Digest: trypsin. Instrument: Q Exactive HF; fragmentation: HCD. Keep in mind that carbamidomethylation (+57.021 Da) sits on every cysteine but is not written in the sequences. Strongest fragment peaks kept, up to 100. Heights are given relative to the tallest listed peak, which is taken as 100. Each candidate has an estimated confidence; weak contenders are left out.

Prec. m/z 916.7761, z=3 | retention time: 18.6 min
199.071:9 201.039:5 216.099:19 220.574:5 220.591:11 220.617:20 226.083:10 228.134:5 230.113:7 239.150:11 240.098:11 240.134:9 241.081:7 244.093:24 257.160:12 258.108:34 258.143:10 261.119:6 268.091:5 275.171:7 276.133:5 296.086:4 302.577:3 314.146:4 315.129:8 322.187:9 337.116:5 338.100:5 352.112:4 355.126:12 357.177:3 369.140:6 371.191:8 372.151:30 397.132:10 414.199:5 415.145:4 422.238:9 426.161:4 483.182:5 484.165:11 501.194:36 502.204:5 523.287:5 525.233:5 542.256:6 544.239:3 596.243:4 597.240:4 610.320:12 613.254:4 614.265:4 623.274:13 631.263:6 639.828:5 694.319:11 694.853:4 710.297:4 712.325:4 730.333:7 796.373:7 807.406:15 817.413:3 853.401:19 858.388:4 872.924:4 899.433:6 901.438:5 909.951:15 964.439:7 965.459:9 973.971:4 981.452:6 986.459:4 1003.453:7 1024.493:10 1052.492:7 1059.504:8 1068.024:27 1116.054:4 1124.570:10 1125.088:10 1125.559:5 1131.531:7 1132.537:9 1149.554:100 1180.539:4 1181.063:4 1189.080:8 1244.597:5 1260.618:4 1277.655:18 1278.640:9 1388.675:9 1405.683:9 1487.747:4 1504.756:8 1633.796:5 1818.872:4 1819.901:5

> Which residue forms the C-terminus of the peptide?
Lysine (K)

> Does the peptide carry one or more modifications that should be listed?
No, none.

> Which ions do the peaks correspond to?
| m/z | ion |
|---|---|
| 216.10 | a2 |
| 226.08 | b2-H2O |
| 228.13 | int. VQ |
| 230.11 | int. TQ |
| 240.10 | int. EQ-H2O |
| 244.09 | b2 |
| 257.16 | y2-H2O |
| 258.11 | int. EQ |
| 258.14 | y2-NH3 |
| 275.17 | y2 |
| 276.13 | int. FQ |
| 314.15 | int. QGQ |
| 315.13 | int. GQE |
| 355.13 | b3-NH3 |
| 357.18 | int. QEV |
| 371.19 | int. QEI |
| 372.15 | b3 |
| 414.20 | int. GQEV |
| 422.24 | y3 |
| 483.18 | b4-H2O |
| 484.17 | b4-NH3 |
| 501.19 | b4 |
| 523.29 | y4 |
| 597.24 | b5-NH3 |
| 610.32 | y5 |
| 694.85 | y13-NH3^2+ |
| 796.37 | y7 |
| 817.41 | y15^2+ |
| 853.40 | y8 |
| 872.92 | y16-NH3^2+ |
| 901.44 | y17-NH3^2+ |
| 909.95 | y17^2+ |
| 964.44 | y9-NH3 |
| 965.46 | y18-NH3^2+ |
| 973.97 | y18^2+ |
| 981.45 | y9 |
| 1024.49 | y19^2+ |
| 1052.49 | y10 |
| 1059.50 | y20-NH3^2+ |
| 1068.02 | y20^2+ |
| 1116.05 | y21-NH3^2+ |
| 1124.57 | y21^2+ |
| 1131.53 | y11-H2O |
| 1132.54 | y11-NH3 |
| 1149.55 | y11 |
| 1189.08 | y22^2+ |
| 1244.60 | y23-NH3^2+ |
| 1260.62 | y12-NH3 |
| 1277.66 | y12 |
| 1388.68 | y13-NH3 |
| 1405.68 | y13 |
| 1487.75 | y14-NH3 |
| 1504.76 | y14 |
| 1633.80 | y15 |
| 1818.87 | y17 |

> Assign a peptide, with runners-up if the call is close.
NEQEISTQGQEVQKPAQGGESTFQK
Est. probability: 99%

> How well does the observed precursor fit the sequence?
Compared with the calculated m/z (916.7739), the error amounts to +2.4 ppm.